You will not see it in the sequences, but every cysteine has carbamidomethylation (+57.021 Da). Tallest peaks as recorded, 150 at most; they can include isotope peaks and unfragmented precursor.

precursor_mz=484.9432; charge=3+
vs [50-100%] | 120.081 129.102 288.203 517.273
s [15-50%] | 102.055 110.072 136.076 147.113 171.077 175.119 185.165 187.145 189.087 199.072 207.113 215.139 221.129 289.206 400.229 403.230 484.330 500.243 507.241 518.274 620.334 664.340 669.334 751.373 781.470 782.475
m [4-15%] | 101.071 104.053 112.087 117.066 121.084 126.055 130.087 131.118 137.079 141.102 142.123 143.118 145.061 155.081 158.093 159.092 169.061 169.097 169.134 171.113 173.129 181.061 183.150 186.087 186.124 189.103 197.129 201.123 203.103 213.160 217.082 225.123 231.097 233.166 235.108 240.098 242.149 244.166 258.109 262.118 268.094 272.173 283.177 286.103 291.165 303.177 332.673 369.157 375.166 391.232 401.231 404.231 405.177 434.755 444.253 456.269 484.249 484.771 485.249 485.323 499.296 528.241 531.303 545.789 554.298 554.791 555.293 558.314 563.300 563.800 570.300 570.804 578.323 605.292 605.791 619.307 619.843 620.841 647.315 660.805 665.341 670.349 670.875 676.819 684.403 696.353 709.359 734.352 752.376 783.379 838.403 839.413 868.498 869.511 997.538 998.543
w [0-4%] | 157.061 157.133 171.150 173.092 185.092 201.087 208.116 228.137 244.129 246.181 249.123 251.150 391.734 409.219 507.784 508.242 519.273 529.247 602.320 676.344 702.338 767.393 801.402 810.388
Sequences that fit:
  ITLQESPGKVPAGR | 0.99
Elemental formula: C63H109N19O20
Calculated mass: 1451.8096 Da
Mass error: -1.3 ppm
Bond coverage: 10 of 13
Assignments: imm Q (101.071), imm E (102.055), imm R-NH3 (112.087), y1-NH3 (158.093), y1 (175.119), a2 (187.145), b2-H2O (197.129), b2 (215.139), y3 (303.177), y8 2+ (391.232), y8 2+ M+1 (391.734), y4 (400.229), y4 M+1 (401.231), y9 2+ (434.755), y5 (499.296), y11-H2O 2+ (554.298), y11-NH3 2+ (554.791), y11-NH3 2+ M+1 (555.293), y11 2+ (563.300), y11 2+ M+1 (563.800), y12 2+ (619.843), y7 (684.403), y8 (781.470), y8 M+1 (782.475), y9 (868.498), y10 (997.538), y10 M+1 (998.543)

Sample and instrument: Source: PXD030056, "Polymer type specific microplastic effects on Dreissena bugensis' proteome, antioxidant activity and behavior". Organism of origin: Dreissena rostriformis bugensis. The sample: material: digestive gland. The proteins were cleaved with trypsin. Which instrument? Q Exactive HF-X.